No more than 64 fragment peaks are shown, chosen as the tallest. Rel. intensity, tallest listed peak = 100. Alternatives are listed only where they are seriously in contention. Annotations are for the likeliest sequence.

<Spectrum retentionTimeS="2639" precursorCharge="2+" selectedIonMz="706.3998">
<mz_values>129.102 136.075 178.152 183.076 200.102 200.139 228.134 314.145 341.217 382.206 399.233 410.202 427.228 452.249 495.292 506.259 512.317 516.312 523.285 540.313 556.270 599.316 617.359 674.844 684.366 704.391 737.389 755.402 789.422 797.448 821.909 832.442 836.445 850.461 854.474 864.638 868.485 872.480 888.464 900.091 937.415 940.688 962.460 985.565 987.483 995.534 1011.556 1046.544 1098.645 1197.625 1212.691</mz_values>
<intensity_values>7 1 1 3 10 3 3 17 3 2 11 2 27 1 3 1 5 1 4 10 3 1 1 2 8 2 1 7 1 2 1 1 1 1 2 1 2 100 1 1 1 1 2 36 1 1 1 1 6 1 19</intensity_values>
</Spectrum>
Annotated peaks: 516.312 is y6, 617.359 is y7 +T, 704.391 is y8 +S, 872.480 is y10 +PA, 985.565 is y11 +I, 1098.645 is y12 +I, 1212.691 is y13 +N, 200.102 is b2 +AQ, 314.145 is b3 +N, 427.228 is b4 +I, 540.313 is b5 +I, 854.474 is y10-H2O, 183.076 is b2-NH3, 410.202 is b4-NH3, 523.285 is b5-NH3, 399.233 is a4, 512.317 is a5, 200.139 is internal-AK, 228.134 is internal-NI, 341.217 is internal-NII
Proposed sequence: AQNIIPASTGAAKAV
Estimated probability: 99%
Modified residues: none
Calculated monoisotopic mass: 1410.7831 Da
Precursor mass error: +1.4 ppm
Matched intensity: 81%
Cleavages seen: 7 of 14
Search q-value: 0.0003
Protein match: Glyceraldehyde-3-phosphate dehydrogenase (GAPDH, P10096)
Taxon: Bos taurus
Observed mass: 1410.785 Da

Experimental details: Sample species: Bos taurus. Take into account that no protease digestion was applied to these peptides.